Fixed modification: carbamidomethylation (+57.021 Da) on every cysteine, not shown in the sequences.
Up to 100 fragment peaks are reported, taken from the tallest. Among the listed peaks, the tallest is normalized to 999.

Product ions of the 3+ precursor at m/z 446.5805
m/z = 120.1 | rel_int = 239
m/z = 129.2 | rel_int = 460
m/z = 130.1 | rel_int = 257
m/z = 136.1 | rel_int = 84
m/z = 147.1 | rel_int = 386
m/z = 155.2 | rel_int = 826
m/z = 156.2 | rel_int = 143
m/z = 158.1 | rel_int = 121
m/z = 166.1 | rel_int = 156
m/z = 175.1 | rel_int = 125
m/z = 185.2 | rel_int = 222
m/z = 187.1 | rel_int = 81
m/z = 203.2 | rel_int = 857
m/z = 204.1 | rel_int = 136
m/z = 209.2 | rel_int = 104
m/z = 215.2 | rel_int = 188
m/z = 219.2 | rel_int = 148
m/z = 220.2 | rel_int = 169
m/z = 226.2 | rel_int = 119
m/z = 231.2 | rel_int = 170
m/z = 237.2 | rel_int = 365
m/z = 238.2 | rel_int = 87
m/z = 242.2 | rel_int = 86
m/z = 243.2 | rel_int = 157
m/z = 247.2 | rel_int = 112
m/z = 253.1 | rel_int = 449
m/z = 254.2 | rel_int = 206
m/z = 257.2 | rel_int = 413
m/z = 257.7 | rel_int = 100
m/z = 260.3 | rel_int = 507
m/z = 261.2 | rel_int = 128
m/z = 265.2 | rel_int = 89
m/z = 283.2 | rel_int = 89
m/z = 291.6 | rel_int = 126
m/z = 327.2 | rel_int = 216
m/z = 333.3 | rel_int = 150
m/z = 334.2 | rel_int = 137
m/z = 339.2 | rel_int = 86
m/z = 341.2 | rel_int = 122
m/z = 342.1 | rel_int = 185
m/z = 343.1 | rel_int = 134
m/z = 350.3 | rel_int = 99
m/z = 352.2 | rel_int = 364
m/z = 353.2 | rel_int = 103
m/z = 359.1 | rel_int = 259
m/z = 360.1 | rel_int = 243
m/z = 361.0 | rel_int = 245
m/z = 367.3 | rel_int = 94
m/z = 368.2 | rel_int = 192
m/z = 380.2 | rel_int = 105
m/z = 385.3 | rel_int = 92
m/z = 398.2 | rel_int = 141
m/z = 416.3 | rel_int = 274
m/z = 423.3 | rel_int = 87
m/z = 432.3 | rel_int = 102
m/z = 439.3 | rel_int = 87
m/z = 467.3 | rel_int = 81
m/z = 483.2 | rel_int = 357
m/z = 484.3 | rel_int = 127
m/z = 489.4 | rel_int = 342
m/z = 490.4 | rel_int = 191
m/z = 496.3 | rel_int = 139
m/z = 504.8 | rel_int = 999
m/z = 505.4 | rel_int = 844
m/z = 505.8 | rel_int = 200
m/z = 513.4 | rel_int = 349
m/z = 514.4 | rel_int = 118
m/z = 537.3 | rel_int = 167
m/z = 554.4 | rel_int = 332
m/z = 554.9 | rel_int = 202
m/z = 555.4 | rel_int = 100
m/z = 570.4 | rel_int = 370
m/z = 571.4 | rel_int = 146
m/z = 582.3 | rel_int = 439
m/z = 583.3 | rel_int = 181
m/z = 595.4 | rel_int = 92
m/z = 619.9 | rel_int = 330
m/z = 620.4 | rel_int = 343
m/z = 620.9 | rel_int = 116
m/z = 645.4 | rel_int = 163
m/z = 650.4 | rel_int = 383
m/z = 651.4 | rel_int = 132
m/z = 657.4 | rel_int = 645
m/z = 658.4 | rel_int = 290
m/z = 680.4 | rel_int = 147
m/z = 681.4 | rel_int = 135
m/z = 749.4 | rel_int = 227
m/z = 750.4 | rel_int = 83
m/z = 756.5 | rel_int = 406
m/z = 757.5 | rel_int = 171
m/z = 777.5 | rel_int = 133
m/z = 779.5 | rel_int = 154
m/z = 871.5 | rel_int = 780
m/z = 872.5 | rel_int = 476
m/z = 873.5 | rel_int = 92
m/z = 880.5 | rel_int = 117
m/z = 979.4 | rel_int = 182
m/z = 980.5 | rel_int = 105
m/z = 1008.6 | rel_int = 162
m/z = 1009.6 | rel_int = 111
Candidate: VMVHDVSGPGVLK
Probability: 99%
Molecular formula: C59H100N16O17S | Precursor error: +1.8 ppm | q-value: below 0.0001 | Protein: 3-isopropylmalate dehydratase large subunit (leuC, A9A5B7) | Organism: Nitrosopumilus maritimus | Measured neutral mass: 1336.720 Da
Assigned peaks:
| m/z | ion |
|---|---|
| 129.2 | y1-H2O |
| 147.1 | y1 |
| 203.2 | a2 |
| 231.2 | b2 |
| 242.2 | y2-H2O |
| 243.2 | y2-NH3 |
| 257.2 | y5(2+) |
| 260.3 | y2 |
| 291.6 | b5(2+) |
| 341.2 | b6(2+) or y3-H2O |
| 416.3 | y4 |
| 439.3 | a4 |
| 467.3 | b4 |
| 504.8 | y10(2+) |
| 513.4 | y5 |
| 514.4 | y5 isotope |
| 554.4 | y11(2+) |
| 570.4 | y6 |
| 571.4 | y6 isotope |
| 582.3 | b5 |
| 583.3 | b5 isotope |
| 619.9 | y12(2+) |
| 657.4 | y7 |
| 658.4 | y7 isotope |
| 756.5 | y8 |
| 757.5 | y8 isotope |
| 871.5 | y9 |
| 872.5 | y9 isotope |
| 979.4 | b10 |
| 980.5 | b10 isotope |
| 1008.6 | y10 |
| 1009.6 | y10 isotope |

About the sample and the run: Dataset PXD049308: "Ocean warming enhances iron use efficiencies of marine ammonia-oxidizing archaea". Material from Nitrosopumilus maritimus SCM1 was analysed. Sample details: strain: SCM1; material: whole cells; medium: trace metal clean medium with 1 mM ammonia. Peptides were generated by digestion with trypsin. Tandem mass spectra were obtained on Orbitrap Fusion. Fragments were measured at unit resolution, so match them within 0.5 m/z.